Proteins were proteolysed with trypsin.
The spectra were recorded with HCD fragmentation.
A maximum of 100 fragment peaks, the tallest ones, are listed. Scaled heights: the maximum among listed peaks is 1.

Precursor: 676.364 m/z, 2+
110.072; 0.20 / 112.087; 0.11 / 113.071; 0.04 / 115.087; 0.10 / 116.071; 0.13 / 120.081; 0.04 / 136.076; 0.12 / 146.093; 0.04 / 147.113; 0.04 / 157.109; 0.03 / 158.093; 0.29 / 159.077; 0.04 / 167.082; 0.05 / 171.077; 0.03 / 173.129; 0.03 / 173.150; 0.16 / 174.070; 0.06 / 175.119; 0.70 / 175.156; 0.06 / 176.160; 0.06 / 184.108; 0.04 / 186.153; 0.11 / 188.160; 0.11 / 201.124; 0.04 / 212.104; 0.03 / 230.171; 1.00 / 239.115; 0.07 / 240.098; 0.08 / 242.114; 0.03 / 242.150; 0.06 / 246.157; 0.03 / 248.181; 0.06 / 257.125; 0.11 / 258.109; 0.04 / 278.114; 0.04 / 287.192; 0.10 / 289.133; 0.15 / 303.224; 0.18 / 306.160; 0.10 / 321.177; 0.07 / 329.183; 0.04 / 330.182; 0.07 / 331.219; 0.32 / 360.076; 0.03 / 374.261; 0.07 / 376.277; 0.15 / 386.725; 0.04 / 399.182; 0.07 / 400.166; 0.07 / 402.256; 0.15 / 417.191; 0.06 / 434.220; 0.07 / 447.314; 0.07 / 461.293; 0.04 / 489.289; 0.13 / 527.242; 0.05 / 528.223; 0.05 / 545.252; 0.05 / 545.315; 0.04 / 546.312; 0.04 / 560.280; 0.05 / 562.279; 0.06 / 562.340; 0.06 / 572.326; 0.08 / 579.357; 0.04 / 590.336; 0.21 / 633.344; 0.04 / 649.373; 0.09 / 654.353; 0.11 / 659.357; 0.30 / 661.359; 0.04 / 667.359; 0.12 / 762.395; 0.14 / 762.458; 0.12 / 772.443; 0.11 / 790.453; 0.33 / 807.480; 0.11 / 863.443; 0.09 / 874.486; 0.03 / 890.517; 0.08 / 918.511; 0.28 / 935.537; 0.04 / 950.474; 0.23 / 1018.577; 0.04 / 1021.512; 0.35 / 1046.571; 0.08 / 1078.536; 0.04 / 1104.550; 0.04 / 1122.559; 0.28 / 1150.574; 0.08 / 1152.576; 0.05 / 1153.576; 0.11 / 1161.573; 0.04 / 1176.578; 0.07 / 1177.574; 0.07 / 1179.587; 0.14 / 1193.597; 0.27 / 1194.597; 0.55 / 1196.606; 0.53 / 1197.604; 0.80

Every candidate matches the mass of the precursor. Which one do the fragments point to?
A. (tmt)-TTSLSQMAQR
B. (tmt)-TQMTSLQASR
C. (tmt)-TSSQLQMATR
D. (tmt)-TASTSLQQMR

Answer D: (tmt)-TASTSLQQMR. Matched b and y fragment ions: 3 for A, 4 for B, 5 for C and 15 for D.

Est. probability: 99%
What each peak is: y1 at 175.119 | y2 at 306.160 | y3 at 434.220 | y4 at 562.279 | y6 at 762.395 | y7 at 863.443 | y8 at 950.474 | y9 at 1021.512 | b1 at 331.219 | b2 at 402.256 | b3 at 489.289 | b4 at 590.336 | b6 at 790.453 | b7 at 918.511 | b8 at 1046.571 | y1-H2O at 157.109 | y1-NH3 at 158.093 | y2-NH3 at 289.133 | y3-NH3 at 417.191 | y4-NH3 at 545.252 | b4-H2O at 572.326 | b5-H2O at 659.357 | b6-H2O at 772.443 | a1 at 303.224 | a2 at 374.261 | a3 at 461.293 | a4 at 562.340 | a6 at 762.458 | a7 at 890.517 | a8 at 1018.577 | p-H2O(2+) at 667.359 | internal-SLQ at 329.183 | imm(R-NH3) at 112.087 | cleaved tag at 230.171